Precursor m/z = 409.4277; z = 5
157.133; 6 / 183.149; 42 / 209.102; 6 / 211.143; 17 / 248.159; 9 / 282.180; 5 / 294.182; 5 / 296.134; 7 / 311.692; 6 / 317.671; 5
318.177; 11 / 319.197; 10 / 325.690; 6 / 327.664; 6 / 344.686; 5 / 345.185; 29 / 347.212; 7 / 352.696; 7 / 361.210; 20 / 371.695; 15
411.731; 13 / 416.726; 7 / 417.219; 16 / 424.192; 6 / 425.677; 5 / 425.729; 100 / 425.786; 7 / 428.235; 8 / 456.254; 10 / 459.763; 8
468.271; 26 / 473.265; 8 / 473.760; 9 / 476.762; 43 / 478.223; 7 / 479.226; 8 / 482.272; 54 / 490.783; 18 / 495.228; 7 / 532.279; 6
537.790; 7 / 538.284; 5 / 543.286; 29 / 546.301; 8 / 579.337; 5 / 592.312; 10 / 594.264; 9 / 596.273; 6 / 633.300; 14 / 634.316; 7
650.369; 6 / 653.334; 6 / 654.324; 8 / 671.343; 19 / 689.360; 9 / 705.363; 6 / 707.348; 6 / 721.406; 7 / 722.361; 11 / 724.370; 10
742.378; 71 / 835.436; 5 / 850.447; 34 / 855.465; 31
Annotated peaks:
183.149 → int(PL-CO)
209.102 → int(HA)
211.143 → int(PL)
248.159 → y2
282.180 → int(PLA)
296.134 → int(SHA)
318.177 → y9^3
319.197 → y3
325.690 → b6^2
327.664 → y6-NH3^2
352.696 → b7-NH3^2
361.210 → b7^2
371.695 → y7^2
416.726 → b8-H2O^2
417.219 → b8-NH3^2
424.192 → int(AQSH)
425.729 → b8^2
428.235 → y8^2
456.254 → y4
473.265 → b9-H2O^2
473.760 → b9-NH3^2
476.762 → y9^2
482.272 → b9^2
532.279 → y10-NH3^2
537.790 → b10-NH3^2
543.286 → y5
546.301 → b10^2
579.337 → b5
650.369 → b6
653.334 → y6-H2O
654.324 → y6-NH3
671.343 → y6
721.406 → b7
724.370 → y7-H2O
742.378 → y7
850.447 → b8
855.465 → y8
Putative peptide: KKGQHAAEIQPLAQSHATK (confidence 0.99)
Matched intensity: 73%
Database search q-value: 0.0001
Observed mass: 2042.102 Da

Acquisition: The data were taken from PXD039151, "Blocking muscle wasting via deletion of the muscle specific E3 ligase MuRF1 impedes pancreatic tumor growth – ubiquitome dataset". This one is from Mus musculus. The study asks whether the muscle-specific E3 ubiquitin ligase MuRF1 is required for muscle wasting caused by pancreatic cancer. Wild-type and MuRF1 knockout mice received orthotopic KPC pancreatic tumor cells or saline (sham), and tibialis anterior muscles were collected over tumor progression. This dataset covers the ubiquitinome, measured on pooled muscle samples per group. Conditions of this sample: material: tibialis anterior muscle (pooled); extract: diGly (K-ε-GG) ubiquitin remnant peptide enrichment. The enzyme used for digestion was trypsin. Instrument and fragmentation method: Orbitrap Fusion Lumos, HCD.